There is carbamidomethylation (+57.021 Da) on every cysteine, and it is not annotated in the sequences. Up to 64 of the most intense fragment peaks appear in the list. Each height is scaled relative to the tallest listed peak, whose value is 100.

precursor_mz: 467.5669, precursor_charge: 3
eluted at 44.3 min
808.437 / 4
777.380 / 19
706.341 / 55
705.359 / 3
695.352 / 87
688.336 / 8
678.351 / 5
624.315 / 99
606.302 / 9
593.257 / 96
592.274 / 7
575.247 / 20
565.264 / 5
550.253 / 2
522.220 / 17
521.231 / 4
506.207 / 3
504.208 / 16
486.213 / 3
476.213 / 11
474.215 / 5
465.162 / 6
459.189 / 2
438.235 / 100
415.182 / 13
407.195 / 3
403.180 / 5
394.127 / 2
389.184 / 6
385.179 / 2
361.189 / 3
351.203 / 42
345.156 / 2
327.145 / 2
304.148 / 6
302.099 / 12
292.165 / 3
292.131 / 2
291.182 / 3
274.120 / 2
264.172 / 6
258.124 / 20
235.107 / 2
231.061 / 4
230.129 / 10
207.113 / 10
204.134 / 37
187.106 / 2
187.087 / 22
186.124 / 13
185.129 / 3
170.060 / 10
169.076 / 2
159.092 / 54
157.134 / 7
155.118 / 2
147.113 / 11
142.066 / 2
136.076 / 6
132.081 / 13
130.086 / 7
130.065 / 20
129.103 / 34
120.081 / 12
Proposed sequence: KYN(deam)DALAWSFGK
Assignment confidence: confident
Alternative assignments: none close
Mods: deamidation on N3
Formula: C66H93N15O19
Theoretical neutral mass: 1399.6772 Da
Backbone bonds with an ion: 10 of 11
Species: Homo sapiens
Measured neutral mass: 1399.679 Da
What each peak is: 120.08 [immonium F] | 129.10 [y1-H2O] | 130.09 [y1-NH3] | 136.08 [immonium Y] | 147.11 [y1] | 157.13 [internal AL-CO] | 159.09 [immonium W] | 185.13 [internal AL] | 186.12 [y2-H2O] | 187.11 [y2-NH3] | 204.13 [y2] | 207.11 [internal SF-CO] | 230.13 [internal AW-CO] | 231.06 [internal N(deam)D] | 235.11 [internal SF] | 258.12 [internal AW] | 264.17 [a2] | 274.12 [internal WS] | 292.13 [internal SFG] | 292.17 [b2] | 302.10 [internal N(deam)DA] | 304.15 [y5-NH3++] | 327.15 [internal AWS-H2O] | 345.16 [internal AWS] | 351.20 [y3] | 389.18 [b3-H2O] | 394.13 [internal YN(deam)D] | 407.20 [b3] | 415.18 [internal N(deam)DAL] | 438.24 [y4] | 465.16 [internal YN(deam)DA] | 504.21 [b4-H2O] | 522.22 [b4] | 565.26 [a5] | 575.25 [b5-H2O] | 593.26 [b5] | 606.30 [y5-H2O] | 624.32 [y5] | 678.35 [a6] | 688.34 [b6-H2O] | 695.35 [y6] | 706.34 [b6] | 777.38 [b7] | 808.44 [y7]

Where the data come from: Sample source (organism): Homo sapiens. The protease used was trypsin. Note that fragmentation was by HCD.